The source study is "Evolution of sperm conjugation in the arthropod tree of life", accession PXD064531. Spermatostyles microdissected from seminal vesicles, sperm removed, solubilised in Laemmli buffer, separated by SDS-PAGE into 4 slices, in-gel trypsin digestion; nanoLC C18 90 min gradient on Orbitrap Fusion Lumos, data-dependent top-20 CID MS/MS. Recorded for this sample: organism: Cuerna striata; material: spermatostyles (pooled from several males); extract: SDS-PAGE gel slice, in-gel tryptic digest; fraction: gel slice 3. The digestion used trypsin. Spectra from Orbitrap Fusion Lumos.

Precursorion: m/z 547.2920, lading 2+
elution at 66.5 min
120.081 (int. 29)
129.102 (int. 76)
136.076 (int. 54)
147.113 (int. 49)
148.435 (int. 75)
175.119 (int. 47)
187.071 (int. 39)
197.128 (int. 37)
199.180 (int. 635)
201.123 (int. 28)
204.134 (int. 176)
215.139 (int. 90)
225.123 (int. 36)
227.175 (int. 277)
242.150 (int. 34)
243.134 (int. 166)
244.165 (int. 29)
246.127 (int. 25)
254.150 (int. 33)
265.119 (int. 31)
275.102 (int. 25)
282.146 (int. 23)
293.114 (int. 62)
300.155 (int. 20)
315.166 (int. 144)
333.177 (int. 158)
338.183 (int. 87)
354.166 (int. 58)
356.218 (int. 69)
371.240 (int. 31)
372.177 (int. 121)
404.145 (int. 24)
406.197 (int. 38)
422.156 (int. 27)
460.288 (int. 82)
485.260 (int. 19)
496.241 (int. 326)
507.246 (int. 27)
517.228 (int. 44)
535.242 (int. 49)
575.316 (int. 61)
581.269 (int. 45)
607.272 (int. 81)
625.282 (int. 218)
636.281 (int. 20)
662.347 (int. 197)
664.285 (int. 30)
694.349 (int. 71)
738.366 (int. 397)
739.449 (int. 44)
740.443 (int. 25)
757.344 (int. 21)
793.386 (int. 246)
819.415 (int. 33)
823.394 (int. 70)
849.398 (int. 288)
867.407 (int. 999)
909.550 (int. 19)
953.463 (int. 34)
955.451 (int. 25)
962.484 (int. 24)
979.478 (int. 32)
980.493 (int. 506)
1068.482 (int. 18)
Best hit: ILELEYEGK, confident, 99%
Formula: C50H80N10O17 | Calculated monoisotopic mass: 1092.5703 Da | Share of listed intensity explained: 76% | Residues the ladder does not order: none
Assignments:
120.081 (int. 29) "?"
129.102 (int. 76) "y1-H2O"
136.076 (int. 54) "imm Y"
147.113 (int. 49) "y1"
148.435 (int. 75) "?"
175.119 (int. 47) "?"
187.071 (int. 39) "internal EG"
197.128 (int. 37) "?"
199.180 (int. 635) "a2"
201.123 (int. 28) "?"
204.134 (int. 176) "y2"
215.139 (int. 90) "internal LE-CO"
225.123 (int. 36) "internal LE-H2O"
227.175 (int. 277) "b2"
242.150 (int. 34) "?"
243.134 (int. 166) "internal LE"
244.165 (int. 29) "?"
246.127 (int. 25) "?"
254.150 (int. 33) "?"
265.119 (int. 31) "internal EY-CO"
275.102 (int. 25) "internal EY-H2O"
282.146 (int. 23) "?"
293.114 (int. 62) "internal EY"
300.155 (int. 20) "?"
315.166 (int. 144) "y3-H2O"
333.177 (int. 158) "y3"
338.183 (int. 87) "?"
354.166 (int. 58) "internal ELE-H2O"
356.218 (int. 69) "b3"
371.240 (int. 31) "?"
372.177 (int. 121) "internal ELE"
404.145 (int. 24) "internal EYE-H2O"
406.197 (int. 38) "internal LEY"
422.156 (int. 27) "internal EYE"
460.288 (int. 82) "?"
485.260 (int. 19) "internal LELE"
496.241 (int. 326) "y4"
507.246 (int. 27) "?"
517.228 (int. 44) "?"
535.242 (int. 49) "internal ELEY"
575.316 (int. 61) "?"
581.269 (int. 45) "?"
607.272 (int. 81) "y5-H2O"
625.282 (int. 218) "y5"
636.281 (int. 20) "?"
662.347 (int. 197) "?"
664.285 (int. 30) "?"
694.349 (int. 71) "?"
738.366 (int. 397) "y6"
739.449 (int. 44) "?"
740.443 (int. 25) "?"
757.344 (int. 21) "?"
793.386 (int. 246) "?"
819.415 (int. 33) "?"
823.394 (int. 70) "?"
849.398 (int. 288) "y7-H2O"
867.407 (int. 999) "y7"
909.550 (int. 19) "?"
953.463 (int. 34) "?"
955.451 (int. 25) "?"
962.484 (int. 24) "y8-H2O"
979.478 (int. 32) "?"
980.493 (int. 506) "y8"
1068.482 (int. 18) "?"